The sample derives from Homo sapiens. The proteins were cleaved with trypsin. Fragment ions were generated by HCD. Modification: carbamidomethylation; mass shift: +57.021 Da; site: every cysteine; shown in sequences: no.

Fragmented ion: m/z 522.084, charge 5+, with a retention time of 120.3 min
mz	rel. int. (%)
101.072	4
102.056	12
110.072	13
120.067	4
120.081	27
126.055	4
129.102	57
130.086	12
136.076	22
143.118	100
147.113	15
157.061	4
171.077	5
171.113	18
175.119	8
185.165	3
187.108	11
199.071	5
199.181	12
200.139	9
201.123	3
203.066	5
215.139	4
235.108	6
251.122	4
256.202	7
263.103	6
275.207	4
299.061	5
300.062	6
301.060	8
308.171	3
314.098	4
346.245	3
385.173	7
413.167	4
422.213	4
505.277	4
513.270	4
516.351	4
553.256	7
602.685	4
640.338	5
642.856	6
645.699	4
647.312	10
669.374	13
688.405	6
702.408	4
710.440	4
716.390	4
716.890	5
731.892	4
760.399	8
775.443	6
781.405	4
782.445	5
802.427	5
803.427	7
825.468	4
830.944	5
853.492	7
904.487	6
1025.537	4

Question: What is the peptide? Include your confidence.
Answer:
#1 GLESDVAELRAQLAKAEDGHAVAKK (very high)

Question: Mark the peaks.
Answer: 101.072 [imm(Q)] | 102.056 [imm(E)] | 110.072 [imm(H)] | 129.102 [y1-H2O] | 130.086 [y1-NH3] | 143.118 [a2] | 147.113 [y1] | 171.113 [b2] | 275.207 [y2] | 308.171 [internal HAV] | 346.245 [y3] | 513.270 [y10++] | 516.351 [y5] | 602.685 [y17+++] | 645.699 [y18+++] | 669.374 [y13++] | 702.408 [y20+++] | 710.440 [y7] | 825.468 [y8] | 1025.537 [y10]

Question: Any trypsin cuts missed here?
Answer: 3 left uncut: after R10, K15 and K24.

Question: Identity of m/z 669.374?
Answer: m/z 669.374 is y13++: the last 13 residues (LAKAEDGHAVAKK), charge 2+.

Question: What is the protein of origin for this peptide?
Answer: Lamin-B2 (LMNB2, Q03252), residues 172 to 196.

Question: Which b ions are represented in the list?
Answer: b2.